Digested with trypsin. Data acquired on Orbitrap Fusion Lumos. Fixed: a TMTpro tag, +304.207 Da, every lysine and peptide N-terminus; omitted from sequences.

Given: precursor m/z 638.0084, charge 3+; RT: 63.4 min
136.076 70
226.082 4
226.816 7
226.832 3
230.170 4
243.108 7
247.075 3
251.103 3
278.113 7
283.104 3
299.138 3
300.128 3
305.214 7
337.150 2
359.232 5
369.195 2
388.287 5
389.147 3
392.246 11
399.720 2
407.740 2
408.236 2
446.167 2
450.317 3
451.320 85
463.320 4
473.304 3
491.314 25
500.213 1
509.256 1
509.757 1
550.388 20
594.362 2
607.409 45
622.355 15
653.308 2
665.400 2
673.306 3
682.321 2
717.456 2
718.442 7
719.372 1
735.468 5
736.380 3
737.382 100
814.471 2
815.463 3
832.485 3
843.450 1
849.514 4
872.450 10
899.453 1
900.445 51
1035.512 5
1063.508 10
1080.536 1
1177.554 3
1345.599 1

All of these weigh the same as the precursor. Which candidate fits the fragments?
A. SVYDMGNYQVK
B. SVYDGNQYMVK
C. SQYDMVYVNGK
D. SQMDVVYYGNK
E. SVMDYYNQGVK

Answer: E
A count of matched b and y ions gives 5 for A, 4 for B, 2 for C, 2 for D and 12 for E.

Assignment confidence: 99%
Fragment assignments:
m/z 451.32: y1 +K
m/z 550.39: y2 +V
m/z 607.41: y3 +G
m/z 735.47: y4 +Q
m/z 849.51: y5 +N
m/z 392.25: b1 +S
m/z 491.31: b2 +V
m/z 622.36: b3 +M
m/z 737.38: b4 +D
m/z 900.45: b5 +Y
m/z 1063.51: b6 +Y
m/z 1177.55: b7 +N
m/z 717.46: y4-H2O
m/z 718.44: y4-NH3
m/z 832.49: y5-NH3
m/z 473.30: b2-H2O
m/z 719.37: b4-H2O
m/z 1345.60: b9-NH3
m/z 463.32: a2
m/z 594.36: a3
m/z 872.45: a5
m/z 1035.51: a6
m/z 243.11: NQ internal
m/z 247.08: MD internal
m/z 278.11: YN internal
m/z 300.13: NQG internal
m/z 136.08: Y immonium
m/z 305.21: intact tag